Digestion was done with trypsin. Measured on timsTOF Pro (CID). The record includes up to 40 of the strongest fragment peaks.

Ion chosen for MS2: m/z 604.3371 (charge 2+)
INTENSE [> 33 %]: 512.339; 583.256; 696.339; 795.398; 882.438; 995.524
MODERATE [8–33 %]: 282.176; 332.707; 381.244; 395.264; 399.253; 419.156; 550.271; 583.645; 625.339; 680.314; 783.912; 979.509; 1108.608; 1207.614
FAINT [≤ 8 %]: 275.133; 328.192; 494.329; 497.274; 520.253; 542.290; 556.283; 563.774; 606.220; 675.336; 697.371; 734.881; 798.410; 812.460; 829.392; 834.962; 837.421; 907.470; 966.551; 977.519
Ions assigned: y(3) at 275.133, y(6) at 583.256, y(7) at 696.339, y(8) at 795.398, y(9) at 882.438, y(10) at 995.524, y(11) at 1108.608, b(5) at 512.339, y(10)-H2O at 977.519, b(4)-H2O at 395.264, b(5)-H2O at 494.329
Top hit: VLLSVLGNHQGA, probability 99%
PTMs: none
Chemical formula: C53H90N16O16
Mass error: -10.3 ppm
Explained intensity: 66%
Bond coverage: 7 of 11
Observed mass: 1206.660 Da
Specificity: one end was not made by the enzyme
Residues the ladder does not order: G7-H9, Q10-A12